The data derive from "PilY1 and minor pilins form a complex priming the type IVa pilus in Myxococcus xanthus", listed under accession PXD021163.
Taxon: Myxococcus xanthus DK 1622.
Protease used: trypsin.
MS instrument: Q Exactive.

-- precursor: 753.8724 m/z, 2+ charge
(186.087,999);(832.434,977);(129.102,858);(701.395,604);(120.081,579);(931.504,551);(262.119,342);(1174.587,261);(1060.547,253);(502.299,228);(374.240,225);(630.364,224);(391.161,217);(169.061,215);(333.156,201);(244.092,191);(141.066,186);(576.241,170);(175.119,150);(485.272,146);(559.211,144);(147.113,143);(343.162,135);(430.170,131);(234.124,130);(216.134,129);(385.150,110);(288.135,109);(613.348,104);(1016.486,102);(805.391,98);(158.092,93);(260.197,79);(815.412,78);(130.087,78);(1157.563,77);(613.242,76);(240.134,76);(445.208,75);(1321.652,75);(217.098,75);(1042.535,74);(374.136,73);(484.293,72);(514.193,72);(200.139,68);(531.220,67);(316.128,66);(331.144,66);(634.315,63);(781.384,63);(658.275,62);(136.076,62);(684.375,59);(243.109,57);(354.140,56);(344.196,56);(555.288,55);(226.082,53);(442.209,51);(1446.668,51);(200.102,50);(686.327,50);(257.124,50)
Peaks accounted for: 120.08 Imm-F, 129.10 y1-H2O, 130.09 y1-NH3, 147.11 y1, 158.09 a2, 169.06 b2-NH3, 186.09 b2, 200.10 int AQ, 226.08 int NE-H2O, 234.12 int NF-CO, 243.11 int QN, 244.09 int NE, 257.12 int QQ, 260.20 y2, 262.12 int NF, 316.13 b3-NH3, 331.14 int MAQ, 333.16 b3, 343.16 int NEV, 374.24 y3, 391.16 int FNE, 430.17 b4-NH3, 485.27 y4-NH3, 502.30 y4, 559.21 b5-NH3, 576.24 b5, 684.38 y6-NH3, 701.40 y6, 815.41 y7-NH3, 832.43 y7, 931.50 y8, 1042.54 y9-H2O, 1060.55 y9, 1157.56 y10-NH3, 1174.59 y10, 1321.65 y11
First choice: ANFNEVMAQQNLK (confidence 0.99)
Elemental formula: C64H103N19O21S
Calculated mass: 1505.7297 Da
Intensity explained: 78%
Bonds covered: 10 of 12
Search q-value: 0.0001
From protein: Type VI secretion system-associated protein (MXAN_4807, Q1D305)
Protein's organism: Myxococcus xanthus